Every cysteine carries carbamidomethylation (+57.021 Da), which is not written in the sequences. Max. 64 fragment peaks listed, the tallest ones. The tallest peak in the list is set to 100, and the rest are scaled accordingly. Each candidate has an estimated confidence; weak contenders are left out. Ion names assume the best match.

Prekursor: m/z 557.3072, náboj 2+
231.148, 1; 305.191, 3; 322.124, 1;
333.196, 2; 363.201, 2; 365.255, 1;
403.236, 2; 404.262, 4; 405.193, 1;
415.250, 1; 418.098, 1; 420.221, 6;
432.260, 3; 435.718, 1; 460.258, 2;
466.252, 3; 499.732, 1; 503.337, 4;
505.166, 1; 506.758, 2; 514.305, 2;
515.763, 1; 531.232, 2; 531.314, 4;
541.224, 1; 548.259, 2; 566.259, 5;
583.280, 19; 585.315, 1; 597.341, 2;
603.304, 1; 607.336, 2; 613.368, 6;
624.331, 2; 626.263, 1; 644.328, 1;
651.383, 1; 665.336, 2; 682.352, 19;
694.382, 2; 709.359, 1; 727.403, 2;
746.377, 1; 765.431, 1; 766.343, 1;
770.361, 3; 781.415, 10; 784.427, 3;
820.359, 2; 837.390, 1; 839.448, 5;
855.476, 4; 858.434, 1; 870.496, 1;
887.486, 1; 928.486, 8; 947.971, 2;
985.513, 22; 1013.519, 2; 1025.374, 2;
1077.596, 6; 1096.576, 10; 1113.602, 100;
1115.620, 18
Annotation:
363.20 → y(3) +TSR
420.22 → y(4) +G
583.28 → y(5) +Y
682.35 → y(6) +V
781.42 → y(7) +V
928.49 → y(8) +F
985.51 → y(9) +G
333.20 → b(3) +KGF
432.26 → b(4) +V
694.38 → b(6) +VY
566.26 → y(5)-NH3
665.34 → y(6)-NH3
514.31 → b(5)-NH3
404.26 → a(4)
1113.60 → p
403.24 → internal GFVV
Rank 1: KGFVVYGTSR (high)
PTMs: none | Calculated monoisotopic mass: 1112.5978 Da | Intensity explained: 63% | Bonds covered: 7 of 9 | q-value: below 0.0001 | Neutral mass: 1112.600 Da | Residues whose order the peaks leave open: T8-R10

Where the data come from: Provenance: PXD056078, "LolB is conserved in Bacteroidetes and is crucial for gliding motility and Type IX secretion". The sample material stems from Flavobacterium johnsoniae. Proteolysis was carried out with trypsin. The peptides were measured on timsTOF Pro.